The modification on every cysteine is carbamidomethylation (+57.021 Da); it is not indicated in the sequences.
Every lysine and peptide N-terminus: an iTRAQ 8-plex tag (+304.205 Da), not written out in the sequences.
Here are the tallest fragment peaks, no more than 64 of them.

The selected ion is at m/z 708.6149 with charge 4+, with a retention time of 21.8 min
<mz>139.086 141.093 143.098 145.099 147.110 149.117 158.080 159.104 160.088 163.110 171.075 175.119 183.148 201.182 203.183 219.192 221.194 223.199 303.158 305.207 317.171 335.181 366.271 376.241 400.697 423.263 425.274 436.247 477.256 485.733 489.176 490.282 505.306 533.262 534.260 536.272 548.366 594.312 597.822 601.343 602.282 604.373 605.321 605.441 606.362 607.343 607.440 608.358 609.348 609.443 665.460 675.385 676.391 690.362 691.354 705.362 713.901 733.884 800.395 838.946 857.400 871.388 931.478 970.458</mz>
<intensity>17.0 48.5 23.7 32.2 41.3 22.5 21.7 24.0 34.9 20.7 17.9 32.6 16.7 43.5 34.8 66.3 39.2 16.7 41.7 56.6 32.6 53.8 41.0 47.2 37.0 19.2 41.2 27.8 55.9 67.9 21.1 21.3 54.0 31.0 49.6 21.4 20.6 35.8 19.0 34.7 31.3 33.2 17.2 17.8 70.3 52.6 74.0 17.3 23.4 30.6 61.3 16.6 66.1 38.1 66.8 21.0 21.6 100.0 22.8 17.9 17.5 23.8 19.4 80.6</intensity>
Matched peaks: y1 +R at 175.119, y6 at 602.282, y8 +PT at 800.395, y8^2 at 400.697, y9 +G at 857.400, y10 +P[Oxidation] at 970.458, y10^2 at 485.733, b2 +GD at 477.256, b6^2 at 597.822, b9^2 +GSA at 705.362, b10^2 +G at 733.884, b12^2 +PI at 838.946, b14^2 +GQ at 931.478
Match: GDP[Oxidation]GKDGSAGPIGQP[Oxidation]GPTGPSGER [very low, 35%]; or anything else [moderate, 65%]

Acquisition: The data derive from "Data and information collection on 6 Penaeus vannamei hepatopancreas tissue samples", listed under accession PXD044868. The origin of the sample is Penaeus vannamei. Sample conditions: material: hepatopancreas; treatment: white spot syndrome virus infection; time: 12 h post infection. For digestion, trypsin was used. Which instrument? Q Exactive HF.